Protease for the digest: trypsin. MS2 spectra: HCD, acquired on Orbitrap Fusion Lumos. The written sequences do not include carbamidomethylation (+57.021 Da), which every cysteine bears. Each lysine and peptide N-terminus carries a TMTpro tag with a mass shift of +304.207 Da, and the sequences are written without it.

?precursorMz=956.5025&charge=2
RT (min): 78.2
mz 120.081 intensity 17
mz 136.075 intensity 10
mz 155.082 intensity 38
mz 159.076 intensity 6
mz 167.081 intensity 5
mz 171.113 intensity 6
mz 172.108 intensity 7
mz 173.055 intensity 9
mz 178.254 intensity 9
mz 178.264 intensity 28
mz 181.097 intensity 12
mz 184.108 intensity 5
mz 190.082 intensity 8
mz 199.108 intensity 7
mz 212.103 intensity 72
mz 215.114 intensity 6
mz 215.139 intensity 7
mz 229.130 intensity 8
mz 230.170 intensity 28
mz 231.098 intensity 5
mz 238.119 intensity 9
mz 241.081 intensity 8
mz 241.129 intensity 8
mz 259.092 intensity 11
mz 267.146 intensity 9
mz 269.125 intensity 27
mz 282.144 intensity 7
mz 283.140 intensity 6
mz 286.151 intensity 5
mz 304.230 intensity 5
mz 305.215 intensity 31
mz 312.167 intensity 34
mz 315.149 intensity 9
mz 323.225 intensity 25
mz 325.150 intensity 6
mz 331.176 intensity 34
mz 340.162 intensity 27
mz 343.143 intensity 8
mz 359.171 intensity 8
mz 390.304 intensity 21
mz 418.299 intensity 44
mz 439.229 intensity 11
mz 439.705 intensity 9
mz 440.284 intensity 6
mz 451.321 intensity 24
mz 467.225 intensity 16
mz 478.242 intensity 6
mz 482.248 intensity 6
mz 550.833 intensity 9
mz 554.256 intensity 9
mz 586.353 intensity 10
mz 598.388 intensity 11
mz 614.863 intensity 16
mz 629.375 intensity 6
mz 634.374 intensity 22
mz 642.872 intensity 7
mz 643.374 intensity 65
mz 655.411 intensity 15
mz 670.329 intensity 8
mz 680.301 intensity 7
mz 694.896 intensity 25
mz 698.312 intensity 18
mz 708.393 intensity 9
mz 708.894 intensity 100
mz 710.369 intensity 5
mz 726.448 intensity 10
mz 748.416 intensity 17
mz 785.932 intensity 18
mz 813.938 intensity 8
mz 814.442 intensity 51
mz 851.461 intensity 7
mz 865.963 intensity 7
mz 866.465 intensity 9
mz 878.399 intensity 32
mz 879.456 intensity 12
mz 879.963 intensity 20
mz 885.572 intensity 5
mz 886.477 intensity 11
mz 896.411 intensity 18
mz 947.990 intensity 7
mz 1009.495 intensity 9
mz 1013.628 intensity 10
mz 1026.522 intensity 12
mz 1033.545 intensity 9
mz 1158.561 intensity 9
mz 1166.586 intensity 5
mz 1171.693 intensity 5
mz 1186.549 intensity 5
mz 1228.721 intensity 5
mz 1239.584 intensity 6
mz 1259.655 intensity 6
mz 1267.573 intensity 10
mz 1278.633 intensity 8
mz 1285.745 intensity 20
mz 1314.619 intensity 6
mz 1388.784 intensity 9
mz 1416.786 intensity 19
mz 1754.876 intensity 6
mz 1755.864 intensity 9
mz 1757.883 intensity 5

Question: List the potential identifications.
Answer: ITDNMFCAGFK (confident)

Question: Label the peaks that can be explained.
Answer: 120.08 immonium F | 305.22 tag ion | 390.30 a1 | 418.30 b1 | 451.32 y1 | 598.39 y2 | 634.37 b3 | 655.41 y3 | 726.45 y4 | 748.42 b4 | 851.46 a5 | 879.46 b5 | 886.48 y5 | 947.99 precursor-NH3++ | 1009.50 b6-NH3 | 1026.52 b6 | 1033.55 y6 | 1158.56 a7 | 1186.55 b7 | 1239.58 b8-H2O | 1278.63 y8 | 1314.62 b9

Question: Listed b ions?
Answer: b1, b3, b4, b5, b6, b7 and b9.

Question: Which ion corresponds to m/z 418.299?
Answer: The peak at m/z 418.299 is the ion b1, which here means the first residue (I), charge 1+.

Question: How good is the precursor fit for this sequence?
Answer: m/z (calc) = 956.5013; error = +1.3 ppm.